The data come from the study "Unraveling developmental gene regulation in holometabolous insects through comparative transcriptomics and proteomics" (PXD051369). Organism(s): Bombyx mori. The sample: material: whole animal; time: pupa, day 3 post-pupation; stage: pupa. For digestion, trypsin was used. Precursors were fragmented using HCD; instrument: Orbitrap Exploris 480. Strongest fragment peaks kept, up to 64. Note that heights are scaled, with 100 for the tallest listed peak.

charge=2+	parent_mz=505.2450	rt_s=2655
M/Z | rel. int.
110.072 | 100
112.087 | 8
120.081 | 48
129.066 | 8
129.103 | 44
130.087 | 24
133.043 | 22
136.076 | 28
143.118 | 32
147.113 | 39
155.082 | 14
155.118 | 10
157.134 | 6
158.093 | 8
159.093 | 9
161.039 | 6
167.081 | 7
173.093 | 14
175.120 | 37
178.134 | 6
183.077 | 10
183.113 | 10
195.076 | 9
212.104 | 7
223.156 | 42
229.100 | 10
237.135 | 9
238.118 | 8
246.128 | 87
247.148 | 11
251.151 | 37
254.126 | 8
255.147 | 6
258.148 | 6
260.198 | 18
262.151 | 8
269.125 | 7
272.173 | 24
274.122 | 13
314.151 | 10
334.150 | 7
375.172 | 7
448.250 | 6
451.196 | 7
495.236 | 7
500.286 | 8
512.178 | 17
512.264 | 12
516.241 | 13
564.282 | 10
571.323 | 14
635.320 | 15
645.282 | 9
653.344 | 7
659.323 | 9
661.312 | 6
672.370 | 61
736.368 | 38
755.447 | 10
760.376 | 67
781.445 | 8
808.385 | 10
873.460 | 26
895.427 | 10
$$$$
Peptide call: C(cam)LTAIM(ox)ER
Probability: 0.99
Could also be: none in contention
PTMs: carbamidomethylation on C1 and oxidation on M6; Mass error: +2.2 ppm; Matched intensity: 28%; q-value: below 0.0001; Species: Bombyx mori
Peak annotations: 112.087 is Imm-R-NH3 | 133.043 is a1 | 158.093 is y1-NH3 | 175.120 is y1 | 246.128 is a2 | 274.122 is b2 | 375.172 is b3 | 451.196 is y3 | 500.286 is y4-CH4SO | 564.282 is y4 | 571.323 is y5-CH4SO | 635.320 is y5 | 672.370 is y6-CH4SO | 736.368 is y6